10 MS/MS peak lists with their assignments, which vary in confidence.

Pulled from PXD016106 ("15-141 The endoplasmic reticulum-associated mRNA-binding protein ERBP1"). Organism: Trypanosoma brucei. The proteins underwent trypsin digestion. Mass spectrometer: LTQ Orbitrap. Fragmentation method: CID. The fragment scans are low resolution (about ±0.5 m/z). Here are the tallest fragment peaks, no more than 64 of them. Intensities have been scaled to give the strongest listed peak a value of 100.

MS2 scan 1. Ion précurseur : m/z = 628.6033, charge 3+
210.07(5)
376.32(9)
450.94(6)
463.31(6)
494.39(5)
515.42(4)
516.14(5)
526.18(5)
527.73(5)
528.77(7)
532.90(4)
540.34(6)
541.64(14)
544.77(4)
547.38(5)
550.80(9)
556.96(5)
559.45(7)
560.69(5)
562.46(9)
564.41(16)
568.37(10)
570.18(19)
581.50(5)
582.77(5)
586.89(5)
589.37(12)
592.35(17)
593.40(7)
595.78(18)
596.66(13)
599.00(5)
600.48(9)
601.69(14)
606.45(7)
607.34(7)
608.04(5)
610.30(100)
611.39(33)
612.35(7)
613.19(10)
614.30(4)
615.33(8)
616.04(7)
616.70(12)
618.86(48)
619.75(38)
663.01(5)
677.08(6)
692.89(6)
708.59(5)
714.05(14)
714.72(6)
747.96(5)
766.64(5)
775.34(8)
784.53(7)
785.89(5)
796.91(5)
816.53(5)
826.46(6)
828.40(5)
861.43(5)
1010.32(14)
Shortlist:
* IHGGGTSM[Oxidation]SGAGAFGNMC[Carbamidomethyl]R | 70%
* IHGGGTSMSGAGAFGNM[Oxidation]C[Carbamidomethyl]R | 15%
* something else | 15%
Assignments, taking the likeliest candidate: 515.42 [b12++], 541.64 [b13-H2O++], 550.80 [b13++], 564.41 [y11++], 592.35 [b7-H2O], 593.40 [b7-H2O isotope], 610.30 [b7], 611.39 [b7 isotope], 775.34 [b17++]

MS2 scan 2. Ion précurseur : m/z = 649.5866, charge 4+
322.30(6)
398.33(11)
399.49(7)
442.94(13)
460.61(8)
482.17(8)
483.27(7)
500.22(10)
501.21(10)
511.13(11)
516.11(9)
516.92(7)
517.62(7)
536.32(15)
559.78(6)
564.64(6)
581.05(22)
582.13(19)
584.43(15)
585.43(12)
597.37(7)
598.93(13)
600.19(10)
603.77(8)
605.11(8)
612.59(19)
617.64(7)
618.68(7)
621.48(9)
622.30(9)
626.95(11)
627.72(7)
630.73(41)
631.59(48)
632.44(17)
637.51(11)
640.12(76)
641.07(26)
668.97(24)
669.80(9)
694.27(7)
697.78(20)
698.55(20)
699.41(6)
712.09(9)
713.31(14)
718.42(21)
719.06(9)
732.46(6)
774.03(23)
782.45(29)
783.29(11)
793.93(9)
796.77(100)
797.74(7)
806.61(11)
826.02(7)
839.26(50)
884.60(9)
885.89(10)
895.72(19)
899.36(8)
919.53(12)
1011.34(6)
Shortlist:
* AHPSVSNILLQVLDEGHLTDSHGR | 90%
Elemental formula: C111H179N35O37
Calculated mass: 2594.3201 Da
Matched intensity: 34%
Source protein: ATP-dependent Clp protease subunit, heat shock protein 78 (HSP78), putative (10C8.315, Q587G1)
Assignments: 559.78 [y15+++], 581.05 [b11++], 621.48 [b12-H2O++], 630.73 [b12++], 668.97 [y12++], 718.42 [y13++], 782.45 [y14++], 796.77 [y22+++], 806.61 [b8], 839.26 [y15++], 895.72 [y16++], 919.53 [b9]

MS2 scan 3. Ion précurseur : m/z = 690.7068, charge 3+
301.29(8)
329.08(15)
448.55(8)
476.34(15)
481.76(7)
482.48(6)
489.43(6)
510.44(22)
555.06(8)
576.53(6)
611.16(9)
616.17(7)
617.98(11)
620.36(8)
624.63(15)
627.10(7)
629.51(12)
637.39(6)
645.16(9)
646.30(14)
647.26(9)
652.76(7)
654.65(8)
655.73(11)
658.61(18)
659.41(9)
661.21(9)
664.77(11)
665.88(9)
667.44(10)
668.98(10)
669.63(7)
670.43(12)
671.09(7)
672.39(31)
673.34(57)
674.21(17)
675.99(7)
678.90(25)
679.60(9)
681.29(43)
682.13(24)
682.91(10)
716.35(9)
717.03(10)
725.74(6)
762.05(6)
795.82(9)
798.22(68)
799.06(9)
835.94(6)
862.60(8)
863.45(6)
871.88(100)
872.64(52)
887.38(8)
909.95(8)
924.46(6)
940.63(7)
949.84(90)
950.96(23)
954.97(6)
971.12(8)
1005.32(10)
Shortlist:
* ATGVFYALDLGGTNFRVLR | 90%
Elemental formula: C95H148N26O26
Calculated mass: 2069.1058 Da
Matched intensity: 42%
Assignments: 329.08 [b4], 476.34 [b5], 481.76 [y8++], 510.44 [y9++], 555.06 [b11++], 624.63 [y11++], 672.39 [y5-H2O], 681.29 [y12++], 716.35 [y13++], 798.22 [y14++], 871.88 [y15++], 949.84 [y17++]

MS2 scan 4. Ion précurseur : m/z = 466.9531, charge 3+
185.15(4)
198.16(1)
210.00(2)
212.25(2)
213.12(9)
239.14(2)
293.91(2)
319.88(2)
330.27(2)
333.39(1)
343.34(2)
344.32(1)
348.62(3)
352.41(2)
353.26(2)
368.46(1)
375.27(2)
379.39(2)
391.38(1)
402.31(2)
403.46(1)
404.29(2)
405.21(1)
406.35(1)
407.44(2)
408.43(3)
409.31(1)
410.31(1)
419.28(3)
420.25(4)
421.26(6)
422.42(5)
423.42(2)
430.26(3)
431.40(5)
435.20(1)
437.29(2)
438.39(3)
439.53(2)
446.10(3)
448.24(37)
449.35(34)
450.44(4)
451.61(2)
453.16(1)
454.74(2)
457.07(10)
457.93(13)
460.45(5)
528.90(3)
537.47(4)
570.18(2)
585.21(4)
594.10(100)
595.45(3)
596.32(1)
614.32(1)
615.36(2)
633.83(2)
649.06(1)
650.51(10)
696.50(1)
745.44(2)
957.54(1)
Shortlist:
* VLIRVDFNVPVK | 99%
Elemental formula: C66H111N17O16
Calculated mass: 1397.8395 Da
Matched intensity: 37%
Source protein: Phosphoglycerate kinase, glycosomal (P07378)
Assignments: 185.15 [a2], 213.12 [b2], 537.47 [y9++], 594.10 [y10++], 650.51 [y11++]

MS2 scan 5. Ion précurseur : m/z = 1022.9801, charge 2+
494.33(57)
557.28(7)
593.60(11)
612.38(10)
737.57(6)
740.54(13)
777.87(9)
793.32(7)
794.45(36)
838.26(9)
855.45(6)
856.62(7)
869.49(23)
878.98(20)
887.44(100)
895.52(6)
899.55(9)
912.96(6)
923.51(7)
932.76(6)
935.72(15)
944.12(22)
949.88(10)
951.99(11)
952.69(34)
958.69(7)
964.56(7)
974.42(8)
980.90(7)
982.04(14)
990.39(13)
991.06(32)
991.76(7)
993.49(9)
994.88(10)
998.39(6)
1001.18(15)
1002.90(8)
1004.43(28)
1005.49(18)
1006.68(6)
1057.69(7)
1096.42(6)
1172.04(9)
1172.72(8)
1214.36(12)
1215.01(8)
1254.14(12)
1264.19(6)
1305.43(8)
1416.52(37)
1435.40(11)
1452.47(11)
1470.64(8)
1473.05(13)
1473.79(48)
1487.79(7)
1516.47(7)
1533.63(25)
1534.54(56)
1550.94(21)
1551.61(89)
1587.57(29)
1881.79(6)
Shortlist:
* SAIWNGPM[Oxidation]GVFEM[Oxidation]VPYSK | 99%
Elemental formula: C93H137N21O27S2
Calculated mass: 2043.9434 Da
Matched intensity: 51%
Assignments: 494.33 [y4], 593.60 [y5], 612.38 [b6-NH3], 737.57 [y13++], 740.54 [y6], 794.45 [y14++], 855.45 [b8-H2O], 856.62 [b8-NH3], 869.49 [y7], 887.44 [y15++], 944.12 [y16++], 998.39 [y8-H2O], 1172.72 [y10], 1305.43 [b12], 1416.52 [y12], 1452.47 [b13], 1473.79 [y13], 1533.63 [b14-H2O], 1551.61 [b14], 1587.57 [y14], 1881.79 [b17-NH3]

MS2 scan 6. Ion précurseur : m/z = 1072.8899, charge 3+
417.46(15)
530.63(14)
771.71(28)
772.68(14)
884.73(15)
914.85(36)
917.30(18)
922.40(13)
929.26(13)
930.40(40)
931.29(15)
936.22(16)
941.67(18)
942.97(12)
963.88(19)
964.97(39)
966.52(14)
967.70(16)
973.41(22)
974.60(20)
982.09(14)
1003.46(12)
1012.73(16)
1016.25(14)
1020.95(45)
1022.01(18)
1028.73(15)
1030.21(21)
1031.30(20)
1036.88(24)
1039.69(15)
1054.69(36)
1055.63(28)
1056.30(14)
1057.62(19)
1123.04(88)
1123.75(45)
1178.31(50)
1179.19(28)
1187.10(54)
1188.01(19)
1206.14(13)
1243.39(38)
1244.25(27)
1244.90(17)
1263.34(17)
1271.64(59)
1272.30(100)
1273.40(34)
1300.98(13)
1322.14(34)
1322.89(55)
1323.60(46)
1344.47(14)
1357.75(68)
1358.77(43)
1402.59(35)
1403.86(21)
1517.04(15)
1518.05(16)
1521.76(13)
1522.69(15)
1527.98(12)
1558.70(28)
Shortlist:
* LADNC[Carbamidomethyl]TGLQGFLVYHAVGGGTGSGLGALLLER | 99%
Elemental formula: C141H226N40O44S
Calculated mass: 3215.6397 Da
Matched intensity: 45%
Source protein: Tubulin alpha chain (TB927.1.2340, Q4GYY5)
Assignments: 417.46 [y3], 530.63 [y4], 771.71 [y7], 772.68 [y7 isotope], 884.73 [y8], 914.85 [y19++], 930.40 [b17++], 941.67 [y9], 973.41 [b9 or y29+++], 1016.25 [b20++], 1020.95 [y21++], 1028.73 [y10], 1057.62 [b21-H2O++], 1123.04 [y23++], 1187.10 [y24++], 1243.39 [y25++], 1271.64 [y26++], 1300.98 [y14], 1322.14 [y27++], 1344.47 [b28++], 1357.75 [y15], 1358.77 [y15 isotope], 1402.59 [y28++], 1517.04 [y30++], 1521.76 [b31++], 1527.98 [y17]

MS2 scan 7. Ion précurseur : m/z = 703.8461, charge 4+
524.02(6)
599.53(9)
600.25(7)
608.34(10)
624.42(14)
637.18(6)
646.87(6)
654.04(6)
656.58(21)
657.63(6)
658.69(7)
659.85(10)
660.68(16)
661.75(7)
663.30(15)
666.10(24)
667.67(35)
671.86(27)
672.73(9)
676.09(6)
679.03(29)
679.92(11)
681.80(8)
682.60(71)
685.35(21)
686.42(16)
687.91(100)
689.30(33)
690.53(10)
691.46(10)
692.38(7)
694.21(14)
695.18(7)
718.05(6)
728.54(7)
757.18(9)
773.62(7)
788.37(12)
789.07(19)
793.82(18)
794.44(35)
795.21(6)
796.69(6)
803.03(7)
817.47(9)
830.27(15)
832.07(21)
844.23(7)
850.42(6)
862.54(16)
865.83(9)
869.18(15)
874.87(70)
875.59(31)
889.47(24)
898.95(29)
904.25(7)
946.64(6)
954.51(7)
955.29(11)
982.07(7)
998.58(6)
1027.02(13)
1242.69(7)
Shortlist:
* AGPYGQIFRPDNFIFGQSGAGNNWAK | 90%
Elemental formula: C129H182N36O36
Calculated mass: 2811.3517 Da
Matched intensity: 11%
Source protein: Tubulin beta chain (TB927.1.2330, Q4GYY6)
Assignments: 689.30 [y6], 789.07 [b14++], 817.47 [y8], 862.54 [b15++], 904.25 [y9], 955.29 [b17++], 998.58 [b18++], 1027.02 [b19++]

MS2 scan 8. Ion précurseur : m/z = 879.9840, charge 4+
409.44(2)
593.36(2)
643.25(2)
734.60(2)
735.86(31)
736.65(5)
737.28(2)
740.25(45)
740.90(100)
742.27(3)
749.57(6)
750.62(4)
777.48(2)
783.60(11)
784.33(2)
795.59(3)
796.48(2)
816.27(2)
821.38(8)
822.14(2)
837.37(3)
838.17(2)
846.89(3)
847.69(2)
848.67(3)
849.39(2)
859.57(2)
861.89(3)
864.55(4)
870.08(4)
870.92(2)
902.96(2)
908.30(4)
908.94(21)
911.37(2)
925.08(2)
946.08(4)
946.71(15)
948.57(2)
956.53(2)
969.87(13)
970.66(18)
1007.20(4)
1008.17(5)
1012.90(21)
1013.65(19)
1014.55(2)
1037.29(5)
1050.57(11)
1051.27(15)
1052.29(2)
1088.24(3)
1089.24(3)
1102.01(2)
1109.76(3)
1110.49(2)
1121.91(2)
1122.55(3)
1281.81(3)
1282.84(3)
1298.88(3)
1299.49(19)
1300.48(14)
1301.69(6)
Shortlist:
* GPTLLEALDM[Oxidation]LEPPVRPSDKPLRLPLQDVYK | 90%
Elemental formula: C159H262N40O47S
Calculated mass: 3515.9062 Da
Matched intensity: 35%
Assignments: 735.86 [y12++], 740.25 [y19+++], 783.60 [y20+++], 795.59 [b8], 796.48 [b8 isotope], 969.87 [y25+++], 1012.90 [y17++ or y26+++], 1050.57 [y27+++], 1109.76 [y19++], 1299.49 [b12], 1300.48 [b12 isotope]

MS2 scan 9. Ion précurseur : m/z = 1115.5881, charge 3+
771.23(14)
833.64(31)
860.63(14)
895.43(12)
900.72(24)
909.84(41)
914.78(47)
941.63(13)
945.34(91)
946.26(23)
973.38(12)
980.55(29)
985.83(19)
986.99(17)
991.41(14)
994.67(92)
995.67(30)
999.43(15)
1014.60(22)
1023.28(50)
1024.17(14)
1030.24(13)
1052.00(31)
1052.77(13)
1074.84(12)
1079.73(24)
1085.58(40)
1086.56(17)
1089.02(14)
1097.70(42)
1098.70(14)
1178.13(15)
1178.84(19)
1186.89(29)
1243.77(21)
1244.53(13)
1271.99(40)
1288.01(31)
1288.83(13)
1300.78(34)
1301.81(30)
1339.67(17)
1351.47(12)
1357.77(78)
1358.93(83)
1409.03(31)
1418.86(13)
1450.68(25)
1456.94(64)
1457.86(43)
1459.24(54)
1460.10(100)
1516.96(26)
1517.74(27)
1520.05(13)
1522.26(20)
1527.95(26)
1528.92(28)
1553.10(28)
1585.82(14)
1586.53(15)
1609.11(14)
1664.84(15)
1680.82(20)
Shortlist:
* KLADNC[Carbamidomethyl]TGLQGFLVYHAVGGGTGSGLGALLLER | 99%
Elemental formula: C147H238N42O45S
Calculated mass: 3343.7347 Da
Matched intensity: 63%
Source protein: Tubulin alpha chain (TB927.1.2340, Q4GYY5)
Assignments: 860.63 [b8], 900.72 [b16-H2O++], 909.84 [b16++], 914.78 [y19++], 941.63 [y9], 945.34 [b17++], 973.38 [b9 or y29+++], 994.67 [b18++], 1023.28 [b19++], 1052.00 [b20++], 1085.58 [y11], 1086.56 [y11 isotope], 1186.89 [y24++ or y12], 1243.77 [y13], 1271.99 [y26++], 1288.01 [b26++], 1300.78 [y14], 1301.81 [y14 isotope], 1357.77 [y15], 1358.93 [y15 isotope], 1418.86 [b13], 1456.94 [y16], 1457.86 [y16 isotope], 1459.24 [y29++], 1516.96 [y30++], 1517.74 [b14], 1527.95 [y17], 1528.92 [y17 isotope], 1585.82 [b32++], 1609.11 [y32++], 1664.84 [y18], 1680.82 [b15]

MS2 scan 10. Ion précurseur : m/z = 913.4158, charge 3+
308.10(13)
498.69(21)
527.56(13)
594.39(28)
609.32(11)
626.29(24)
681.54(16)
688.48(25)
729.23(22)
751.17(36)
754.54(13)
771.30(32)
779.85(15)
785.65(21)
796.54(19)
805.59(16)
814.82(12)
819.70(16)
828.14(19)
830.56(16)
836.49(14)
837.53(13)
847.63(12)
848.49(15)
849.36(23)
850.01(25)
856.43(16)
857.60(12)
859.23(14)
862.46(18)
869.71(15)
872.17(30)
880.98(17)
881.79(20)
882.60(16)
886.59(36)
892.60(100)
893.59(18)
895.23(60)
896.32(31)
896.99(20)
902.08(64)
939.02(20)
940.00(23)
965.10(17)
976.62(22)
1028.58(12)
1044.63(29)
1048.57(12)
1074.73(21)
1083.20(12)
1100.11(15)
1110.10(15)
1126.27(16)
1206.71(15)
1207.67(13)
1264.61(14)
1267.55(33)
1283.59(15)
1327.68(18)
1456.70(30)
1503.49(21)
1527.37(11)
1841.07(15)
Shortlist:
* QKEEQQQQQQQM[Oxidation]LQC[Carbamidomethyl]ADAEM[Oxidation]VK | 45%
* something else | 55%
Assignments: 626.29 [b5-NH3], 771.30 [b6], 779.85 [b12++], 836.49 [b13++], 856.43 [y14++], 1048.57 [y17++], 1100.11 [b18-H2O++], 1283.59 [b10], 1327.68 [y11]